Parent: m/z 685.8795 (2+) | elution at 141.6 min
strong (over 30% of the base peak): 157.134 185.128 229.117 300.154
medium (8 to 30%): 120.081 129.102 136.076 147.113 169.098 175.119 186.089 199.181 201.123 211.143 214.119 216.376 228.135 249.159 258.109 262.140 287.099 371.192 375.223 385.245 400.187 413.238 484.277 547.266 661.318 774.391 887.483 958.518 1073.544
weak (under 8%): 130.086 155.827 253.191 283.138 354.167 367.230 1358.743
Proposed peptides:
* AIIDAILNGDIDK, probability 99%
Modified residues: none
Elemental formula: C60H103N15O21
Bonds covered: 10 of 12
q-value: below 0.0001
Organism: Proteus mirabilis
Precursor neutral mass: 1369.744 Da
Annotation:
129.102	y1-H2O
130.086	y1-NH3
147.113	y1
157.134	a2
185.128	b2
201.123	int. ID-CO
228.135	int. LN
229.117	int. ID
262.140	y2
287.099	int. NGD
300.154	int. IDA
375.223	y3
385.245	a4
413.238	b4
484.277	b5
547.266	y5
661.318	y6
774.391	y7
887.483	y8
958.518	y9
1073.544	y10

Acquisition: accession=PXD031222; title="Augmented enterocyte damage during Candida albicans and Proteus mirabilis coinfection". Organisms in this study: Candida albicans and Proteus mirabilis HI4320. Experimental condition: strain: HI4320; medium: KBM cell culture medium; treatment: none (unconditioned medium); time: 5 h. Cleaved with trypsin. Instrument for these spectra: Q Exactive HF.